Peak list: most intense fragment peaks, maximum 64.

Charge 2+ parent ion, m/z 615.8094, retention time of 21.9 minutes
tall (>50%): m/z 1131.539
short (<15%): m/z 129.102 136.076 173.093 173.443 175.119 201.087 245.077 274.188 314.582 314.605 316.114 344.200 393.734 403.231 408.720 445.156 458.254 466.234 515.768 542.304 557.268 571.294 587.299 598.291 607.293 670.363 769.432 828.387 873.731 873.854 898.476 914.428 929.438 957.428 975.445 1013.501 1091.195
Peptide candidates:
1. AEDEVQRERV (0.99)
Mods: none | Mass error: +3.4 ppm | Share of listed intensity explained: 34% | Bond coverage: 7 of 9 | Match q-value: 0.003 | Source protein: Heat shock 70 kDa protein 1A (HSPA1A, P0DMV8) | Residues: 527-536
What each peak is: {"173.09": "a2", "201.09": "b2", "274.19": "y2", "316.11": "b3", "344.20": "y5^2", "393.73": "y6^2", "403.23": "y3", "445.16": "b4", "458.25": "y7^2", "515.77": "y8^2", "542.30": "y4-17", "557.27": "b9^2", "607.29": "p-17^2", "670.36": "y5-17", "769.43": "y6-17", "828.39": "b7", "898.48": "y7-17", "929.44": "a8", "957.43": "b8", "1013.50": "y8-17"}

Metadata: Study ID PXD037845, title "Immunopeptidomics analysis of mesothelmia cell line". The sample was prepared from Homo sapiens. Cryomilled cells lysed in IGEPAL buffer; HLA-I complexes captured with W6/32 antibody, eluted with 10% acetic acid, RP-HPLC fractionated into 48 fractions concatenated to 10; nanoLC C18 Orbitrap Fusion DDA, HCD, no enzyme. No protease step here; the peptides were measured undigested. The instrument used was Orbitrap Fusion.